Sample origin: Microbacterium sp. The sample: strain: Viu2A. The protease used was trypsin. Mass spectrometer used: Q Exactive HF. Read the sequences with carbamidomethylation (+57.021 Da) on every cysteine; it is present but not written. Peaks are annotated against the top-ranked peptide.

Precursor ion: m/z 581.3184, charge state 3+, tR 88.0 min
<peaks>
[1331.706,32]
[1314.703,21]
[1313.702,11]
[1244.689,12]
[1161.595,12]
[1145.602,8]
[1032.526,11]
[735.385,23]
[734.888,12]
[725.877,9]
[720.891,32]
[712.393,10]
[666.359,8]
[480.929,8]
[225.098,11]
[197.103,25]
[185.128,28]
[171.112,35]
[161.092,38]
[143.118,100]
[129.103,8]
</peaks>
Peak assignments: 161.09: y2 +AA | 1314.70: y11 | 171.11: b2 +GL | 1032.53: b8 | 1145.60: b9 +L | 1244.69: b10 +V | 1331.71: b11 +S | 666.36: b11^2+ | 734.89: b12^2+ +H | 1313.70: b11-H2O | 725.88: b12-H2O^2+ | 143.12: a2 | 185.13: int IA | 197.10: int SH-CO | 225.10: int SH
Proposed peptides:
- GLEKDRWFLVSHIAA [0.99]
PTMs: none; Elemental formula: C81H124N22O21; Explained intensity: 80%; From protein: DNA starvation/stationary phase protection protein (NMQ05_09340, A0ACD4B1F5); Location: 147-161